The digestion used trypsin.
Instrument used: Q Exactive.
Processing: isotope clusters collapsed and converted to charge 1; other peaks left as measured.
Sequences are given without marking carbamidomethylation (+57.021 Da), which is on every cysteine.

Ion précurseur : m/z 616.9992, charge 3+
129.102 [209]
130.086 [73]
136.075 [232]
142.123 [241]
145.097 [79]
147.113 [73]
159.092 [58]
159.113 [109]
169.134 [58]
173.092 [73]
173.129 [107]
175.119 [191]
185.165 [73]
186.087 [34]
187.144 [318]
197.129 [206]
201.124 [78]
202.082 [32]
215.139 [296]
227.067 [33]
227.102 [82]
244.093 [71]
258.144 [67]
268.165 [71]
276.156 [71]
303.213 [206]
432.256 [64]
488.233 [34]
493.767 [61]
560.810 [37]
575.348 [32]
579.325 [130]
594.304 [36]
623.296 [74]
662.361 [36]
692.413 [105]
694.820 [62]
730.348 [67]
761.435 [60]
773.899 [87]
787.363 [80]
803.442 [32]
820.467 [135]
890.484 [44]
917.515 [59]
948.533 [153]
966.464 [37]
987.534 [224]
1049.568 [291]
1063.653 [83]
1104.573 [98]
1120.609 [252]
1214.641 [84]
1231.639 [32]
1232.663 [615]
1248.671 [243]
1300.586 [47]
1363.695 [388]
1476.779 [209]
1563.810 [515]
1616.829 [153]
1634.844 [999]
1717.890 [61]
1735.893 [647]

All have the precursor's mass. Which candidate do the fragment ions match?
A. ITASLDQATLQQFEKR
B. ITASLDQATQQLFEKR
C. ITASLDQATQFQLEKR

B
The b and y ion matches total 15 for A, 17 for B and 15 for C.

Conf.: near certain, 99%
Annotation:
1634.84,y14
1735.89,y15
1563.81,y13
1363.70,y11
187.14,a2
215.14,b2
1049.57,y8
1120.61,y9
1248.67,y10
1476.78,y12
303.21,y2
197.13,b2-H2O
175.12,y1
948.53,y7
1616.83,y14-H2O
820.47,y6
579.33,y4
173.13,int(SL-CO)
692.41,y5
773.90,y13-NH3^2
145.10,int(TA-CO)
201.12,int(SL)
173.09,int(TA)
244.09,int(DQ)
268.17,b3-H2O
258.14,int(EK)
432.26,y3
1717.89,y15-H2O
560.81,y9^2
1231.64,y10-NH3
803.44,y6-NH3